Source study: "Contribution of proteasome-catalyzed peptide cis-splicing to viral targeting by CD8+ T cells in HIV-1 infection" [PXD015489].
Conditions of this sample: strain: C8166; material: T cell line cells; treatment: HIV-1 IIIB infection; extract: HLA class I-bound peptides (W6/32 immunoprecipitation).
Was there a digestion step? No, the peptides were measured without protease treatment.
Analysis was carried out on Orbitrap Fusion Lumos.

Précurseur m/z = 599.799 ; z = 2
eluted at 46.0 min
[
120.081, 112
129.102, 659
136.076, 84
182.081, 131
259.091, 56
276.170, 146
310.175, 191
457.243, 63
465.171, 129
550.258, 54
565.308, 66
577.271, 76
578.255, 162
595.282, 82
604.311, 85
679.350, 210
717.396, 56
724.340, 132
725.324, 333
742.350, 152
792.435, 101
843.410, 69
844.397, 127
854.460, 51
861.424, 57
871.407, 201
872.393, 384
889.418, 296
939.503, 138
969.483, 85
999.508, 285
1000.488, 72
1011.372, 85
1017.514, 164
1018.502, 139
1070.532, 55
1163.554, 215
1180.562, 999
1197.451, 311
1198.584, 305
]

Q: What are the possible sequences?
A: QTDHLFFKY
Assignment confidence: 99%

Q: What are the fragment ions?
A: {"120.08": "Imm-F", "136.08": "Imm-Y", "182.08": "y1", "276.17": "internal FK", "310.18": "y2", "457.24": "y3", "465.17": "b4-NH3", "577.27": "b5-H2O", "578.26": "b5-NH3", "595.28": "b5", "604.31": "y4", "717.40": "y5", "724.34": "b6-H2O", "725.32": "b6-NH3", "742.35": "b6", "854.46": "y6", "861.42": "a7", "871.41": "b7-H2O", "872.39": "b7-NH3", "889.42": "b7", "969.48": "y7", "999.51": "b8-H2O", "1000.49": "b8-NH3", "1017.51": "b8", "1070.53": "y8", "1198.58": "p"}
Likely also present: EEFLNGRAVY [z=2] - b2 259.09, y5 565.31, y6 679.35, y7 792.44, y8 939.50